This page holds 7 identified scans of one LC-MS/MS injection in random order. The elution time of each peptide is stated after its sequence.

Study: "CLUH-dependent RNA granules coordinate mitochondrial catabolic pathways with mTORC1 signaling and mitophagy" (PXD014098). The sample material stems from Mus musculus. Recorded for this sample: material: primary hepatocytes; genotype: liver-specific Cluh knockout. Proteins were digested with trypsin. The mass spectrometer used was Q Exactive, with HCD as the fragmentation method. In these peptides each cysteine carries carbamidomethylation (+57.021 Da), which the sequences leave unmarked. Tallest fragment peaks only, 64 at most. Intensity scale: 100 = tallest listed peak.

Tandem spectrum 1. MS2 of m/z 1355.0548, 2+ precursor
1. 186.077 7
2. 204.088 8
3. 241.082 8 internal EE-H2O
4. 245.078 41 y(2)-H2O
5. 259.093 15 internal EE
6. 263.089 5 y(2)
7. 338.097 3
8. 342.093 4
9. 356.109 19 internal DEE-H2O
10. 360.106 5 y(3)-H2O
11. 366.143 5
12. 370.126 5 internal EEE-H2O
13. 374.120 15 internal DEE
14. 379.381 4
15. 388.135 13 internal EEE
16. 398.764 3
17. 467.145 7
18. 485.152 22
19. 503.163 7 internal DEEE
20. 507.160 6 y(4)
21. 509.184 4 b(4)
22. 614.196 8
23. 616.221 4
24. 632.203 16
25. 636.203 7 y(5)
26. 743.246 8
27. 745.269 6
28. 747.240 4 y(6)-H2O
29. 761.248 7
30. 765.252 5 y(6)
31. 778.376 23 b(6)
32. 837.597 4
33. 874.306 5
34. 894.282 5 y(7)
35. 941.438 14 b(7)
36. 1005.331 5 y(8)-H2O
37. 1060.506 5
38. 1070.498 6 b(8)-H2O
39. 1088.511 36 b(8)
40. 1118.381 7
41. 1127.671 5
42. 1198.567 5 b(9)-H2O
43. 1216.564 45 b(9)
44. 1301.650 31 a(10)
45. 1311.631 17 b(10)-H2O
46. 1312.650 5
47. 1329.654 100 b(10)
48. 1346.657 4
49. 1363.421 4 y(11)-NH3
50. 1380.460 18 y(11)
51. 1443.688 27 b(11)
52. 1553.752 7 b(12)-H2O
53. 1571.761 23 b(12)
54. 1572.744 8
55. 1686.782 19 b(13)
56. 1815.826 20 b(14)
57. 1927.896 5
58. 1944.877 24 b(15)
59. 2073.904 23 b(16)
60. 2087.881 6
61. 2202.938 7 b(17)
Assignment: ESYELRYFQINQDEEEEEDED (prob. 0.99)
Recorded at 137.1 min

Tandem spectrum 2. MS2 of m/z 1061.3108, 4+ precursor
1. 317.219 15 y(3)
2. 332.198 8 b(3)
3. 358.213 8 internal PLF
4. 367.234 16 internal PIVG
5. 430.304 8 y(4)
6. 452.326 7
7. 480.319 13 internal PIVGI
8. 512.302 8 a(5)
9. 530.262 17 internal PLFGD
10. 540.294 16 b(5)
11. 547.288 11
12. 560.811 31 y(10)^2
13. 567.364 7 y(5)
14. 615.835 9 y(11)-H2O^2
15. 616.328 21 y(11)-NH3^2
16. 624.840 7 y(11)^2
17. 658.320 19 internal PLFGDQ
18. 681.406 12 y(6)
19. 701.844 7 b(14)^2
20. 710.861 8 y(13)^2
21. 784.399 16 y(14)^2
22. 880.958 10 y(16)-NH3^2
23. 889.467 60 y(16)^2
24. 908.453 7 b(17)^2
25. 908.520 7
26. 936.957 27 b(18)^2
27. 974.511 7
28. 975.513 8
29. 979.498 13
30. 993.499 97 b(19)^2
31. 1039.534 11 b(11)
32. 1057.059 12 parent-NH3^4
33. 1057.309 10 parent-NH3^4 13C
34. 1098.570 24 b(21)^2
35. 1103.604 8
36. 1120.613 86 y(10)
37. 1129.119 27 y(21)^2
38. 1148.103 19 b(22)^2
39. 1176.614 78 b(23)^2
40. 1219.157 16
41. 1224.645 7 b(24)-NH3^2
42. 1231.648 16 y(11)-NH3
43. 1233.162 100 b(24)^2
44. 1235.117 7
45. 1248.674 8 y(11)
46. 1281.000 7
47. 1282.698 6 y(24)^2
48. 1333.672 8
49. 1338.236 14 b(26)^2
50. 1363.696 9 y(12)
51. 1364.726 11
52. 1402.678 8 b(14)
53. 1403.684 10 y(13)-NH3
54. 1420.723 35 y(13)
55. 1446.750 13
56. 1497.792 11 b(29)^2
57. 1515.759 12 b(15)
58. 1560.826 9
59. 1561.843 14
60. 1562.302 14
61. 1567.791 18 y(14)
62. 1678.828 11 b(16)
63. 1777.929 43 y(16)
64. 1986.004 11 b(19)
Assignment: AFIAHGGTNGIYEAIYHGIPIVGIPLFGDQPDNINHIVAK (prob. 0.99)
Recorded at 224.6 min

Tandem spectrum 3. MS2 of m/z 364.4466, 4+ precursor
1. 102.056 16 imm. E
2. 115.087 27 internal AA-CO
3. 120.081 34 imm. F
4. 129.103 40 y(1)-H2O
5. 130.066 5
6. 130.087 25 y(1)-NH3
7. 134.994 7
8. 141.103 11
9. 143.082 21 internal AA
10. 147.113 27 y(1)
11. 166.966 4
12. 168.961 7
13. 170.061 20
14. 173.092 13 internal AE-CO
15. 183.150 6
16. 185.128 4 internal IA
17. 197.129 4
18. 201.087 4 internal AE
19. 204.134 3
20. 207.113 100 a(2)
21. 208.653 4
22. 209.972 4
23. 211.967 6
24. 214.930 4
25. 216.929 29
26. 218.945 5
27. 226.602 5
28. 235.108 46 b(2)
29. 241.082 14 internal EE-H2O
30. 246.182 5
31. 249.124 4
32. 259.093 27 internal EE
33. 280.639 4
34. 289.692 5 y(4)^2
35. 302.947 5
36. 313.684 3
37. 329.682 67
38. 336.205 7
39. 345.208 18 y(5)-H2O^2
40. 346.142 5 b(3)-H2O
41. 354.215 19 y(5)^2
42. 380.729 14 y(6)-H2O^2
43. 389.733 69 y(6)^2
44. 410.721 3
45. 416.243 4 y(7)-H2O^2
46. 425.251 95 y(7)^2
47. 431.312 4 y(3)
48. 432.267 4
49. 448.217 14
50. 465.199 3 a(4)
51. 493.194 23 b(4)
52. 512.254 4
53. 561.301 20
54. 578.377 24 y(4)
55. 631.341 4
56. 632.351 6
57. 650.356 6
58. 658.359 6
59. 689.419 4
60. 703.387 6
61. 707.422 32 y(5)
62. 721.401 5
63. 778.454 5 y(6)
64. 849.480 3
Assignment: SFEEIAAEFRKK (prob. 0.99)
Recorded at 101.8 min

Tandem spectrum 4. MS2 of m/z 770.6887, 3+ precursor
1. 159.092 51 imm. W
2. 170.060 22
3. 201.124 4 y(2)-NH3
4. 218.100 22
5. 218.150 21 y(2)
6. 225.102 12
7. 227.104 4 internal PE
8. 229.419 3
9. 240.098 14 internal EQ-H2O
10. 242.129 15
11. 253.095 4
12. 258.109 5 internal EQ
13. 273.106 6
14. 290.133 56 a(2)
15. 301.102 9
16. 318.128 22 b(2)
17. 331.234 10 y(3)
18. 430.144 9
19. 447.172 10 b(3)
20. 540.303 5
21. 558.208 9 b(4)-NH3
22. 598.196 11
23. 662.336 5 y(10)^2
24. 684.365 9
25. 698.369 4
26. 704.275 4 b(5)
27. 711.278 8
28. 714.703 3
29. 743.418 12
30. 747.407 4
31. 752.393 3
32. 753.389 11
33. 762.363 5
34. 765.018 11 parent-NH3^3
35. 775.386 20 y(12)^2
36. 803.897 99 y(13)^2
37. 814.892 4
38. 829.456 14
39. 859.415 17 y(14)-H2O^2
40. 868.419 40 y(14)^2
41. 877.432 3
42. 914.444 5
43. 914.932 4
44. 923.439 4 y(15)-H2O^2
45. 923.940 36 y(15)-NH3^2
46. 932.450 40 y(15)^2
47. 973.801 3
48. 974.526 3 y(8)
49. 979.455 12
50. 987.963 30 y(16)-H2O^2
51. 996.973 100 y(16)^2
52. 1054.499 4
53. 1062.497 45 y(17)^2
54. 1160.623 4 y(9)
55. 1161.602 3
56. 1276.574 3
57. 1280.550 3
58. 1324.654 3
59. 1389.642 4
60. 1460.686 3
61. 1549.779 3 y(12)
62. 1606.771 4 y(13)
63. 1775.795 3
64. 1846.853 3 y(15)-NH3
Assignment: WMEQEGPEYWERETQIAK (prob. 0.99)
Recorded at 128.2 min

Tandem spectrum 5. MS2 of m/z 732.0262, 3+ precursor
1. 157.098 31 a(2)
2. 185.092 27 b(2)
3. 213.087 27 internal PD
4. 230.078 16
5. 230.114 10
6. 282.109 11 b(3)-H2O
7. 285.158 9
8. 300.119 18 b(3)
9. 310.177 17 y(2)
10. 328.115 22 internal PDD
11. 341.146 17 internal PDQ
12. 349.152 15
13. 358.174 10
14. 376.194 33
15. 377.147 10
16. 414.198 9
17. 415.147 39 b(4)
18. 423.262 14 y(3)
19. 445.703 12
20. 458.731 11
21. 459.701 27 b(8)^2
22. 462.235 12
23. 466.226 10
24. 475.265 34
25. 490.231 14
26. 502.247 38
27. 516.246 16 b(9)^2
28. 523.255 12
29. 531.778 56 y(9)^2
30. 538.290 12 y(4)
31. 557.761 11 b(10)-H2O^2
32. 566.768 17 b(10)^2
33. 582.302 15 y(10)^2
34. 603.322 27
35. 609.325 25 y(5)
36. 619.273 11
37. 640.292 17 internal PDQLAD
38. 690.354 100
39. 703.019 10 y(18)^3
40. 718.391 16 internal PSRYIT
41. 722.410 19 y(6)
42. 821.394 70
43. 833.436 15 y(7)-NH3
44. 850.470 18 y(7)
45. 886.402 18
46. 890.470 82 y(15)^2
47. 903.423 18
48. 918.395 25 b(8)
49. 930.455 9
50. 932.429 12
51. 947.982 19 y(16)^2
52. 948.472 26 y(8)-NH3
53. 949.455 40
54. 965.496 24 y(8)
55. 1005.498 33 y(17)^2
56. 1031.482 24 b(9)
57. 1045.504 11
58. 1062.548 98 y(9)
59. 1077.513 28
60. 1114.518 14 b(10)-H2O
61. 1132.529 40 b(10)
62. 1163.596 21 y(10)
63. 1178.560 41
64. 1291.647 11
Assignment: SPDDPSRYITPDQLADLYK (prob. 0.99)
Recorded at 149.7 min

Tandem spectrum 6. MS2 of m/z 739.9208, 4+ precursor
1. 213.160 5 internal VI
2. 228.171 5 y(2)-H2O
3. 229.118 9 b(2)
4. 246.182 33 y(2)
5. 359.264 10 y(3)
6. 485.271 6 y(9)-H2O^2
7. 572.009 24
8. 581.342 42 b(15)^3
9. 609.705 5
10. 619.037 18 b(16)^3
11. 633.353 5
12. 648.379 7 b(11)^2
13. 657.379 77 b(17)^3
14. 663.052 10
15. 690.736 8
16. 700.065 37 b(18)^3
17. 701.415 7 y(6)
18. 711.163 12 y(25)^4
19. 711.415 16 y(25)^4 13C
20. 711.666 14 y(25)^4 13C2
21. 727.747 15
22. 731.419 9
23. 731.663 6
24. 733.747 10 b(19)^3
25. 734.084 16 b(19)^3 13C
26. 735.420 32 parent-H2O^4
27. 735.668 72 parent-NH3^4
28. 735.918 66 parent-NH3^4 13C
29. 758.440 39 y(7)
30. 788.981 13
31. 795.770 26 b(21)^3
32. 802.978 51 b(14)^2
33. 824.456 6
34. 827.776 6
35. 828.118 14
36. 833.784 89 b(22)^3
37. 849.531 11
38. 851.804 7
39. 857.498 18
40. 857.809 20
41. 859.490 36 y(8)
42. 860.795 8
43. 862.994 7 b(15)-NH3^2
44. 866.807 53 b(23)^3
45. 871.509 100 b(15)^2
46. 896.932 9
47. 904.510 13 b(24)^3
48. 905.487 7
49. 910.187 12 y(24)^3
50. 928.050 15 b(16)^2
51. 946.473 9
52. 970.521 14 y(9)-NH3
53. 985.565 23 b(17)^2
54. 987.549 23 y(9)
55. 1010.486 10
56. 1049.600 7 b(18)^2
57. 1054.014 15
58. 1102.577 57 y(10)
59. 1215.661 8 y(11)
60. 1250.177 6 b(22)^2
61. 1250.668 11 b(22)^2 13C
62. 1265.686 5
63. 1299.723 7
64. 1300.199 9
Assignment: DILGDRVKLERPVIHIDQTGENVIVK (prob. 0.99)
Recorded at 138.1 min

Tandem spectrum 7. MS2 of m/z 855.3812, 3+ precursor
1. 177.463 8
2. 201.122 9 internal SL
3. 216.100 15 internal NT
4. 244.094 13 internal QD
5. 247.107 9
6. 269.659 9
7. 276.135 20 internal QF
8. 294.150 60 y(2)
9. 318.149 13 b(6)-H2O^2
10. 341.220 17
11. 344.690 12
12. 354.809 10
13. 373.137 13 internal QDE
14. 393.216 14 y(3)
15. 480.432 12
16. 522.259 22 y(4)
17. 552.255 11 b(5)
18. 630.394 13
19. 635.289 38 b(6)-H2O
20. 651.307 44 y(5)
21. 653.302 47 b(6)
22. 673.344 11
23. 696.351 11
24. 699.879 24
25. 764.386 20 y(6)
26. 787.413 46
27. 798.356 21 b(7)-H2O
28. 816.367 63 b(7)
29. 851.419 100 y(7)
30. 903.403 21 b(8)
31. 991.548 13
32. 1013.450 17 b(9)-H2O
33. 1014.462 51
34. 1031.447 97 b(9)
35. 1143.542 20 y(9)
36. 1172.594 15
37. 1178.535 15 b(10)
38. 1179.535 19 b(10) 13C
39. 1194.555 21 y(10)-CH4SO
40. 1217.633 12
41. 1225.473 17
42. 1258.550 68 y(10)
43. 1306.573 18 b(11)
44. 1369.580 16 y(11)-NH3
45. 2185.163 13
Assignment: HSVNNTYSQFQDEYSLEEVM[+15.9949]K (prob. 0.99)
Recorded at 110.1 min